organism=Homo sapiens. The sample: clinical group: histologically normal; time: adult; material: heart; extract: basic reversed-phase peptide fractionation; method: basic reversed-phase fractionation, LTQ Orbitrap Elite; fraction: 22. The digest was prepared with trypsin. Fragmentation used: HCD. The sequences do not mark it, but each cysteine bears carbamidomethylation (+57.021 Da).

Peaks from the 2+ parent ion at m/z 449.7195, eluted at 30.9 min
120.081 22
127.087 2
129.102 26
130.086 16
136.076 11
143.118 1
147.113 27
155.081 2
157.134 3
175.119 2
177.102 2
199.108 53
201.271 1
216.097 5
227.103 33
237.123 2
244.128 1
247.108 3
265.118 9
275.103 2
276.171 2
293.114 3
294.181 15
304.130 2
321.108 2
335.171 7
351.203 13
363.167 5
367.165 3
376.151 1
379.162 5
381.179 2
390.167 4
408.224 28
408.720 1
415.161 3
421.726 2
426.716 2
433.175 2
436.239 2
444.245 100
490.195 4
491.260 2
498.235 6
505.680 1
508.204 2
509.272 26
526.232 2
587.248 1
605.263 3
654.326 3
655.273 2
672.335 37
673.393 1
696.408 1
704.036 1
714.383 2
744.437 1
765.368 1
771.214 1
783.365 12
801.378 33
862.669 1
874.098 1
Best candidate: PEYTGGFK, probability 99%
Mods: none
Precursor error: +1.3 ppm
Matched intensity: 70%
Protein: Titin (TTN, Q8WZ42)
Position in protein: 22307-22314
Protein's organism: Homo sapiens
Precursor neutral mass: 897.424 Da
Labelled peaks: 120.081 -> immonium F, 129.102 -> y1-H2O, 130.086 -> y1-NH3, 136.076 -> immonium Y, 147.113 -> y1, 199.108 -> a2, 216.097 -> int. TGG, 227.103 -> b2, 237.123 -> int. YT-CO, 247.108 -> int. YT-H2O, 265.118 -> int. YT, 275.103 -> int. EY-H2O, 276.171 -> y2-H2O, 293.114 -> int. EY, 294.181 -> y2, 351.203 -> y3, 363.167 -> int. TGGF, 379.162 -> int. YTGG, 390.167 -> b3, 408.224 -> y4, 491.260 -> y5-H2O, 509.272 -> y5, 587.248 -> b6-H2O, 605.263 -> b6, 654.326 -> y6-H2O, 672.335 -> y6, 783.365 -> y7-H2O, 801.378 -> y7